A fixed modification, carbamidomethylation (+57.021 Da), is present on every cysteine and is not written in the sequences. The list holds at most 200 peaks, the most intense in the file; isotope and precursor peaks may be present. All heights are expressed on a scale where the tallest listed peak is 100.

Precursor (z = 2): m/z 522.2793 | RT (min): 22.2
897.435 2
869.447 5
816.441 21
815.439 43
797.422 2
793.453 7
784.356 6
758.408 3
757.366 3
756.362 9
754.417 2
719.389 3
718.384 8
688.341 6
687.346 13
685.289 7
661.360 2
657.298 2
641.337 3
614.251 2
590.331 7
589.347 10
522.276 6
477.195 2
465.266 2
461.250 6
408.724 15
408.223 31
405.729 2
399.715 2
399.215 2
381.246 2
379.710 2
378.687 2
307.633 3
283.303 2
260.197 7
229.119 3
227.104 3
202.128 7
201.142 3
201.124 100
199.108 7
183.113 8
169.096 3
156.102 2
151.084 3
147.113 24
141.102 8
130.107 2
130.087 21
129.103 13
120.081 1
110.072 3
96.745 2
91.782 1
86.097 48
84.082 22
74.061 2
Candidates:
1) DLPEHAVLK with a sodium ion in place of a proton (+21.982 Da) (unlocalised) - strong
From protein: Heterogeneous nuclear ribonucleoprotein U (HNRNPU, Q00839)
Location: 627-635
Organism: Homo sapiens
Precursor neutral mass: 1042.544 Da
Peak assignments: 147.113 [y1 +K]; 260.197 [y2 +L]; 718.384 [y6]; 815.439 [y7 +P]; 408.223 [y7^2]; 229.119 [b2 +DL]; 477.195 [b4 +PE[+21.9819]]; 614.251 [b5 +H]; 307.633 [b5^2]; 685.289 [b6 +A]; 784.356 [b7 +V]; 897.435 [b8 +L]; 129.103 [y1-18]; 130.087 [y1-17]; 797.422 [y7-18]; 399.215 [y7-18^2]; 399.715 [y7-17^2]; 201.124 [a2]; 657.298 [a6]; 756.362 [a7]; 869.447 [a8]; 522.276 [p^2]; 84.082 [K-17 immonium]; 86.097 [L/I immonium]; 110.072 [H immonium]; 130.107 [y1-18 M+1]; 202.128 [a2 M+1]; 408.724 [y7^2 M+1]; 719.389 [y6 M+1]; 757.366 [a7 M+1]; 816.441 [y7 M+1]

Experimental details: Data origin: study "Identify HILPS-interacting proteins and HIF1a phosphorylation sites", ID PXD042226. Sample source (organism): Homo sapiens. Sample conditions: material: in vitro kinase reaction (recombinant GST-HIF1a); treatment: kinase: PLK1 K82R (kinase-dead control). Peptides were generated by digestion with trypsin. MS2 spectra: HCD, acquired on Q Exactive.